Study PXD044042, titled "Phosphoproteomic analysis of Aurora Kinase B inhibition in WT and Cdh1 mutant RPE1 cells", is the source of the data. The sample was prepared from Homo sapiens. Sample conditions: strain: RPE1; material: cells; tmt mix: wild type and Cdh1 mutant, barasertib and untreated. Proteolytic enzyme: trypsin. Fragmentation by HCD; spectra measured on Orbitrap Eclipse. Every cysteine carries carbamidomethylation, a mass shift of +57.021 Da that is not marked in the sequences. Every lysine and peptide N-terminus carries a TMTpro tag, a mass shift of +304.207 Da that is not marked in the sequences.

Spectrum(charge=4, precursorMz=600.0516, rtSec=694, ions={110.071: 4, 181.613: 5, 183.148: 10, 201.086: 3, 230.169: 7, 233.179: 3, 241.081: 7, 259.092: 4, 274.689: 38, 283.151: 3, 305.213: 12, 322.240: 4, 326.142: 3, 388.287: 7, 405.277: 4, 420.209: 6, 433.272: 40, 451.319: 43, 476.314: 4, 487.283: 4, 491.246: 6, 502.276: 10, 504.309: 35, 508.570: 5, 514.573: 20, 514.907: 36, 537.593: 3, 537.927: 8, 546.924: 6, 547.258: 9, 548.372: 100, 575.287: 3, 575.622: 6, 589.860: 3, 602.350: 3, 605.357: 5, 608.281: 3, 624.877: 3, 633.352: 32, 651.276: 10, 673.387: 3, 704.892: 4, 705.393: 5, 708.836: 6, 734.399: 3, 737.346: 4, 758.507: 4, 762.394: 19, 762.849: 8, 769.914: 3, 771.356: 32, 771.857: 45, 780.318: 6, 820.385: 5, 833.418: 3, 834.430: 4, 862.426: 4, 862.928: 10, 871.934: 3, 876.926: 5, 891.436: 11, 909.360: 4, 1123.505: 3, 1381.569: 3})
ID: QAEEECAHRGS[Phospho]PLPK (99%)
Mass error: -1.3 ppm
Assignments: 451.319 (y1); 548.372 (y2); 274.689 (y2++); 758.507 (y4); 433.272 (b1); 504.309 (b2); 633.352 (b3); 762.394 (b4); 891.436 (b5); 624.877 (y9-H3PO4++); 704.892 (y10-H3PO4++); 487.283 (b2-NH3); 771.356 (b11-H3PO4++); 405.277 (a1); 476.314 (a2); 605.357 (a3); 734.399 (a4); 201.086 (internal-AE); 241.081 (internal-EE-H2O); 259.092 (internal-EE); 110.071 (imm. H); 305.213 (tag ion); 705.393 (y10-H3PO4++ isotope); 771.857 (b11-H3PO4++ isotope)